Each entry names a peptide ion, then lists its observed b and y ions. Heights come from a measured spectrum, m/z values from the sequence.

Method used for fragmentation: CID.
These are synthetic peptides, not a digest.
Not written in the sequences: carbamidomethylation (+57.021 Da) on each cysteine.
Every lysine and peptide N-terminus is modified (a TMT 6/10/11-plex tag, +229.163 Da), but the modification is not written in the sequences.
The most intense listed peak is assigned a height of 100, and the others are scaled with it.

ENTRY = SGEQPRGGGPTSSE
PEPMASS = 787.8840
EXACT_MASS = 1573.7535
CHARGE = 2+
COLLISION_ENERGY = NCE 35
317.202  7 <b1>
374.224  12 <b2>
499.764  2 <b8 2+>
503.266  96 <b3>
520.225  6 <y5>
528.275  4 <b9 2+>
536.755  2 <y11 2+>
577.246  4 <y6>
601.276  2 <y12 2+>
627.325  9 <b11 2+>
631.325  32 <b4>
634.268  2 <y7>
670.841  11 <b12 2+>
691.289  7 <y8>
714.357  84 <b13 2+>
728.378  2 <b5>
847.390  2 <y9>
884.479  7 <b6>
944.443  25 <y10>
998.522  2 <b8>
1055.543  22 <b9>
1072.502  100 <y11>
1201.544  4 <y12>
1253.644  1 <b11>
1258.566  15 <y13>
1427.708  1 <b13>

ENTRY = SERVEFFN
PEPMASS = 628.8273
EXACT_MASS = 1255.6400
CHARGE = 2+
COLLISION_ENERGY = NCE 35
280.129  5 <y2>
317.202  2 <b1>
351.211  3 <b4 2+>
415.732  39 <b5 2+>
427.198  2 <y3>
446.245  13 <b2>
470.730  3 <y7 2+>
489.266  31 <b6 2+>
556.240  4 <y4>
562.801  100 <b7 2+>
602.346  6 <b3>
701.414  2 <b4>
811.410  8 <y6>
830.457  6 <b5>
940.452  2 <y7>
977.525  6 <b6>
1124.594  4 <b7>

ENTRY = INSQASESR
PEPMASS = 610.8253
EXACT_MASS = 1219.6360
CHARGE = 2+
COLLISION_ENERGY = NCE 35
175.119  5 <y1>
239.616  3 <y4 2+>
262.151  63 <y2>
343.254  16 <b1>
391.194  2 <y3>
439.702  3 <y8 2+>
457.297  13 <b2>
478.226  7 <y4>
544.329  12 <b3>
549.263  12 <y5>
672.388  14 <b4>
677.321  9 <y6>
743.425  20 <b5>
764.353  10 <y7>
830.457  16 <b6>
878.396  34 <y8>
959.500  100 <b7>
1046.532  15 <b8>

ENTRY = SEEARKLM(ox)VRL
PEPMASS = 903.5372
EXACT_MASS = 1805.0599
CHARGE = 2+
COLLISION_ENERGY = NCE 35
288.203  1 <y2>
317.202  1 <b1>
387.271  5 <y3>
446.245  5 <b2>
534.307  1 <y4>
575.287  17 <b3>
580.879  3 <y7 2+>
616.397  13 <y8 2+>
636.887  2 <b7 2+>
646.325  2 <b4>
647.391  3 <y5>
680.918  18 <y9 2+>
710.405  2 <b8 2+>
745.440  3 <y10 2+>
759.939  4 <b9 2+>
802.426  11 <b5>
837.990  100 <b10 2+>
1004.649  2 <y6>
1159.684  3 <b6>
1231.787  11 <y8>
1272.768  2 <b7>
1419.803  2 <b8>
1518.871  1 <b9>

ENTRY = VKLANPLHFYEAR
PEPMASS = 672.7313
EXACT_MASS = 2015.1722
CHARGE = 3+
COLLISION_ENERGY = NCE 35
246.156  25 <y2>
329.239  3 <b1>
343.752  12 <b2 2+>
375.199  2 <y3>
400.294  19 <b3 2+>
411.698  10 <y6 2+>
435.812  32 <b4 2+>
468.240  2 <y7 2+>
492.834  100 <b5 2+>
516.767  8 <y8 2+>
538.262  11 <y4>
541.360  23 <b6 2+>
573.788  3 <y9 2+>
597.902  69 <b7 2+>
609.307  4 <y10 2+>
666.432  8 <b8 2+>
685.330  24 <y5>
686.497  12 <b2>
739.966  26 <b9 2+>
799.581  5 <b3>
821.498  10 <b10 2+>
822.389  56 <y6>
844.478  20 <y12 2+>
870.618  7 <b4>
886.019  90 <b11 2+>
921.538  22 <b12 2+>
935.473  6 <y7>
984.661  15 <b5>
1032.526  24 <y8>
1081.713  2 <b6>
1146.569  10 <y9>
1194.797  10 <b7>
1217.606  3 <y10>
1330.690  1 <y11>
1331.856  1 <b8>

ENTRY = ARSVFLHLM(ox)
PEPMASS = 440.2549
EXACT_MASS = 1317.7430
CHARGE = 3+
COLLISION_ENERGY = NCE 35
166.053  10 <y1>
279.137  8 <y2>
338.678  3 <y5 2+>
395.742  1 <b5 2+>
416.196  3 <y3>
452.284  9 <b6 2+>
520.814  100 <b7 2+>
577.356  52 <b8 2+>
903.561  2 <b6>

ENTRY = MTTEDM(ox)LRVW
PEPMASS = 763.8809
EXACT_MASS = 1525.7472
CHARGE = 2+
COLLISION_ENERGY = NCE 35
304.166  2 <y2>
361.211  10 <b1>
418.210  2 <y6 2+>
460.267  2 <y3>
462.258  5 <b2>
482.731  1 <y7 2+>
563.306  6 <b3>
573.351  4 <y4>
583.779  2 <y9 2+>
612.302  24 <b8 2+>
661.836  37 <b9 2+>
692.349  23 <b4>
720.386  56 <y5>
807.376  100 <b5>
835.413  8 <y6>
954.411  8 <b6>
964.456  3 <y7>
1065.503  5 <y8>
1067.495  6 <b7>
1166.551  12 <y9>

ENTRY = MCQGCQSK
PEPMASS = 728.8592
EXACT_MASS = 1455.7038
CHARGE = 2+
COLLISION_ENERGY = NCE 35
361.211  23 <b1>
376.276  40 <y1>
404.713  10 <y5 2+>
463.308  63 <y2>
521.241  61 <b2>
548.758  53 <y7 2+>
591.366  23 <y3>
649.300  85 <b3>
706.321  69 <b4>
751.397  45 <y4>
808.418  82 <y5>
866.352  50 <b5>
936.477  48 <y6>
994.411  65 <b6>
1081.443  39 <b7>
1096.508  100 <y7>

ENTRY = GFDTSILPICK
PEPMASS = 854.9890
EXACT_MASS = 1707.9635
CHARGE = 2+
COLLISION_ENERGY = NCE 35
287.192  3 <b1>
376.276  7 <y1>
434.260  5 <b2>
536.306  18 <y2>
549.287  66 <b3>
649.390  4 <y3>
650.335  7 <b4>
737.367  26 <b5>
746.443  100 <y4>
859.527  4 <y5>
963.535  58 <b7>
972.611  6 <y6>
1059.643  10 <y7>
1060.588  4 <b8>
1160.691  49 <y8>
1173.672  6 <b9>
1275.718  5 <y9>
1333.702  3 <b10>